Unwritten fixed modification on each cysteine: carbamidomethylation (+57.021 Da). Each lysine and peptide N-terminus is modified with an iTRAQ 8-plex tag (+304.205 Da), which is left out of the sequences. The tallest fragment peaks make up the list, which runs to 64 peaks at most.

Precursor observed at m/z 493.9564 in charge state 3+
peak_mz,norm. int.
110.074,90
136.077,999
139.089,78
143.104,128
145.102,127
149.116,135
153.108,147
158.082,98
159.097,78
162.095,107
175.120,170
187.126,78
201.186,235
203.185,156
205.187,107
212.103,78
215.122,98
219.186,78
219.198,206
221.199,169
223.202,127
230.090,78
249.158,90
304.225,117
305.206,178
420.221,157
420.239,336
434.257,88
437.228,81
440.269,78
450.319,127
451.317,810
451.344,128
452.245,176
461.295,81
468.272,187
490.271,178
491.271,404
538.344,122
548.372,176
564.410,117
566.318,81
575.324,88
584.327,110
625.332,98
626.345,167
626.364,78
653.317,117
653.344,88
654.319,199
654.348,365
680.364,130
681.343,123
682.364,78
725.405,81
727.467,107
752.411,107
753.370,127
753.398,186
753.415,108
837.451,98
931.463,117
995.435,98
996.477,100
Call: DAYVYLK (prob. 99%)
Modifications: only the fixed ones
Formula: C56[13C]14H110N14[15N]2O18
Precursor error: -8.1 ppm
Intensity explained: 34%
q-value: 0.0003
From protein: MICOS complex subunit (APOOL, A0ABI7VTV2)
Location: 116-122
Neutral mass: 1478.847 Da
Stretches of unproven order: none
Assigned peaks:
imm Y 136.077
b1+ 420.239
y1+ 451.317
b2+ 491.271
y2+ 564.410
a3+ 626.345
b3+ 654.348
y3+ 727.467
b4+ 753.415

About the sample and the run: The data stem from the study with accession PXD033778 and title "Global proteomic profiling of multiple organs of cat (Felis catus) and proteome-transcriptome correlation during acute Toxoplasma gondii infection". Source organism: Felis catus. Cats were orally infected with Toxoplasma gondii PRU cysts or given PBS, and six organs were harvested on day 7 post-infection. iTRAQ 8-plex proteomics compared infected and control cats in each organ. Sample details: time: 7 days post-infection. Enzymatic digestion was performed using trypsin. The mass spectrometer was TripleTOF 5600.